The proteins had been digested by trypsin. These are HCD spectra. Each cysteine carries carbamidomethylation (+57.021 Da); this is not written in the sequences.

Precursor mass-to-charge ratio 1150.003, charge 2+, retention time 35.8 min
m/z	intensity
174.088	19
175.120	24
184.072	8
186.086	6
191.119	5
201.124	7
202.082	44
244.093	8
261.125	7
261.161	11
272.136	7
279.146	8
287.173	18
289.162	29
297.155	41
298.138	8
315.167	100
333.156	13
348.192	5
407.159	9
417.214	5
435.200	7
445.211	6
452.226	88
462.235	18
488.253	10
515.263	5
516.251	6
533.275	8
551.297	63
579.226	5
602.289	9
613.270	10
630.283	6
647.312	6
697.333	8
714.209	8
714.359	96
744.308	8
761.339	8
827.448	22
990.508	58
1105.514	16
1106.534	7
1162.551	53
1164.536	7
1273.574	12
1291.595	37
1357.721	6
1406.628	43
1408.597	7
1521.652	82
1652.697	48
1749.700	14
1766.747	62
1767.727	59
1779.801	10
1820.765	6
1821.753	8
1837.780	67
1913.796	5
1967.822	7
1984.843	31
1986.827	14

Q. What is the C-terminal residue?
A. Residue: arginine (R).

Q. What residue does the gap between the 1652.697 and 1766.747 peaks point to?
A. Gap of 114.050 observed, consistent with residue mass 114.043 for asparagine (N).

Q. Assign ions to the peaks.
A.
b3 315.167
y5 714.359
y3 452.226
y12 1521.652
y15 1837.780
y4 551.297
y14 1766.747
y7 990.508
y9 1162.551
y13 1652.697
b2 202.082
y11 1406.628
b3-H2O 297.155
y10 1291.595
y16 1984.843
y2 289.162
y1 175.120
y6 827.448
a2 174.088
b4 462.235
a3 287.173
y14-NH3 1749.700
int(FAN) 333.156
y10-H2O 1273.574
int(LF) 261.161
y15-NH3 isotope 1821.753
y12++ 761.339
b2-H2O 184.072
b3-NH3 298.138
b5 533.275
y5-NH3 697.333
y16-NH3 1967.822
y3-NH3 435.200
y2-NH3 272.136
int(SL) 201.124
int(AN) 186.086
b6 647.312
y15-NH3 1820.765
b5-NH3 516.251
b4-NH3 445.211
b6-NH3 630.283
int(SLF) 348.192
b5-H2O 515.263

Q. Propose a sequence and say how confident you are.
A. {"NSLFANMDDEGDYIYVYNR": 0.99}

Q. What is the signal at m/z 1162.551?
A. m/z 1162.551 is labelled y9, which refers to the last 9 residues (GDYIYVYNR), charge 1+.

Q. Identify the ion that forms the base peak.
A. The ion b3 gives the peak at m/z 315.167; it corresponds to the first 3 residues (NSL), charge 1+.

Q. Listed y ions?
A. y1, y2, y3, y4, y5, y6, y7, y9, y10, y11, y12, y13, y14, y15 and y16.

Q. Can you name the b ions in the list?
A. b2, b3, b4, b5 and b6.